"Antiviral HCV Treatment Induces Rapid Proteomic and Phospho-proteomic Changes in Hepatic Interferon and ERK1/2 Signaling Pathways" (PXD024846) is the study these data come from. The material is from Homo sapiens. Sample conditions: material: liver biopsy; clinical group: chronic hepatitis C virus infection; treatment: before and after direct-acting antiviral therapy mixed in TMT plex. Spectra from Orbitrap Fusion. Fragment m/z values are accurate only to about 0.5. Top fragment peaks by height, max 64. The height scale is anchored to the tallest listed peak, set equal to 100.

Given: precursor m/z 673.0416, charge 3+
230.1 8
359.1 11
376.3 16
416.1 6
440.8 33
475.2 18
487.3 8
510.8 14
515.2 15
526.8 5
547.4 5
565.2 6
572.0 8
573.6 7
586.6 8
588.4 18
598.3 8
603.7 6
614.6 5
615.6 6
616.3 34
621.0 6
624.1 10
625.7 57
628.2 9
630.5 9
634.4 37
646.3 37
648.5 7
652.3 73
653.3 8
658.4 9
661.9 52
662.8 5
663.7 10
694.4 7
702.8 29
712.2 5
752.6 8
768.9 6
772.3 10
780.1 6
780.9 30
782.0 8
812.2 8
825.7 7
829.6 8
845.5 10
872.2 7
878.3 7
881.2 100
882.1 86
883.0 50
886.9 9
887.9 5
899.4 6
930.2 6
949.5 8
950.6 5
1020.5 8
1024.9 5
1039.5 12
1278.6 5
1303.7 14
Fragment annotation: 376.3 y1, 440.8 y3^2, 359.1 b1, 416.1 b2, 515.2 b3, 616.3 b4, 899.4 b6, 949.5 y4-H3PO4, 475.2 y4-H3PO4^2, 1020.5 y5-H3PO4, 510.8 y5-H3PO4^2, 603.7 y6-H3PO4^2, 1303.7 y7-H3PO4, 702.8 y8-H3PO4^2, 752.6 y9-H3PO4^2, 780.9 y10-H3PO4^2, 598.3 b4-H2O, 1039.5 b8-H3PO4, 772.3 b10-H3PO4^2, 487.3 a3, 950.6 y4-H3PO4+i
Proposed peptide: [TMT6plex]-EGVTPWAS[Phospho]FK[TMT6plex]K[TMT6plex] (confident, 99%)
Molecular formula: C83[13C]12H149N17[15N]3O25P; Calculated mass: 2016.1054 Da; Matched intensity: 28%; Backbone bonds with an ion: 7 of 10; Protein's organism: Homo sapiens; Measured neutral mass: 2016.103 Da